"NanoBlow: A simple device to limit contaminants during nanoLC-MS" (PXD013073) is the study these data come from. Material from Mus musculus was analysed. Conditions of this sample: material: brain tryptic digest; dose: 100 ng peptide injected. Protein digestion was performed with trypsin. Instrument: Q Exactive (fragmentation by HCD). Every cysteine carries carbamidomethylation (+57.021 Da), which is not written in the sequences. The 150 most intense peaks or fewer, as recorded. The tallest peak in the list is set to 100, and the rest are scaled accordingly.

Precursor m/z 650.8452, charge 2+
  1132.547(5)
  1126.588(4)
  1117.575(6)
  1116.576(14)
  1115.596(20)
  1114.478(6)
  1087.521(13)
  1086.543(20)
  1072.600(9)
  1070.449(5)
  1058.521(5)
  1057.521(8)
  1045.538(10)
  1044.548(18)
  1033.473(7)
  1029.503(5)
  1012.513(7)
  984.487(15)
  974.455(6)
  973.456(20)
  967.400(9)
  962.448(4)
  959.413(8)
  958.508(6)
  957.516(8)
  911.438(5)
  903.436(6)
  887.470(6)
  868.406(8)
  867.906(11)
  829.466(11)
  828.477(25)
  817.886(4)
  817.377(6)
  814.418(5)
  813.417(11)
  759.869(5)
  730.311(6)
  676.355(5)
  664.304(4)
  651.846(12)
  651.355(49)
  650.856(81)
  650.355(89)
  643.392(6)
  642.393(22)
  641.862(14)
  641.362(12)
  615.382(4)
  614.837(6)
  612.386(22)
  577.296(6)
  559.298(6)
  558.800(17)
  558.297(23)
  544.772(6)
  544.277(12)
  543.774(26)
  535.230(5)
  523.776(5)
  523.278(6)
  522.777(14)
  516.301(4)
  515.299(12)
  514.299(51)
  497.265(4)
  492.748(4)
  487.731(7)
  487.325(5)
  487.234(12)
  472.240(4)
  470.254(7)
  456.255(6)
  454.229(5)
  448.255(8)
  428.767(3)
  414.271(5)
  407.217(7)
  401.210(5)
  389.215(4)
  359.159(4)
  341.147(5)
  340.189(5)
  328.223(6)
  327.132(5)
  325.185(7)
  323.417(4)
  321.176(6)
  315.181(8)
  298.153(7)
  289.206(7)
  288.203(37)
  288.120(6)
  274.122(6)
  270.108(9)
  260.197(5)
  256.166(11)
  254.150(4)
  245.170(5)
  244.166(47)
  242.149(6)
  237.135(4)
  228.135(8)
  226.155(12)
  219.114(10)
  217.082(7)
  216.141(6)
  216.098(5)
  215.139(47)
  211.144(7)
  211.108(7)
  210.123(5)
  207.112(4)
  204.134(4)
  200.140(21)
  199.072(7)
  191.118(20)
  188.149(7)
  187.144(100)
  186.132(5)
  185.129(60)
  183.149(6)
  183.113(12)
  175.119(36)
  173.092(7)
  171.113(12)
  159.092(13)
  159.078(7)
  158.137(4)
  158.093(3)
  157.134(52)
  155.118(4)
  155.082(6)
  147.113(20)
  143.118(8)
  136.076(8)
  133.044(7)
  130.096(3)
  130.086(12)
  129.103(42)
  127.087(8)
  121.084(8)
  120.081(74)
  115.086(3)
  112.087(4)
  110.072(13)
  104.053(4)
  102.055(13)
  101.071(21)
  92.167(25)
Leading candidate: TIICHVEGFPK
Confidence: firm
Mods: only the fixed ones; Formula: C59H93N15O16S; Calculated mass: 1299.6645 Da; Matched intensity: 30%; Bond coverage: 7 of 10; Protein: CD166 antigen (Alcam, Q61490); Location: 432-442; Protein's organism: Mus musculus
Peak identities: imm E at 102.055 | imm H at 110.072 | imm F at 120.081 | imm F 13C at 121.084 | y_1-H2O at 129.103 | y_1-NH3 at 130.086 | imm C(cam) at 133.044 | y_1 at 147.113 | a_2 at 187.144 | a_2 13C at 188.149 | b_2 at 215.139 | b_2 13C at 216.141 | y_2-H2O at 226.155 | y_2 at 244.166 | y_2 13C at 245.170 | b_3 at 328.223 | y_7 2+ at 407.217 | y_4 at 448.255 | y_8 2+ at 487.234 | y_8 2+ 13C at 487.731 | y_9 2+ at 543.774 | y_9 2+ 13C at 544.277 | y_5 at 577.296 | y_7 at 813.417 | y_7 13C at 814.418 | y_8 at 973.456 | y_8 13C at 974.455 | b_9 at 1057.521 | b_9 13C at 1058.521 | y_9 at 1086.543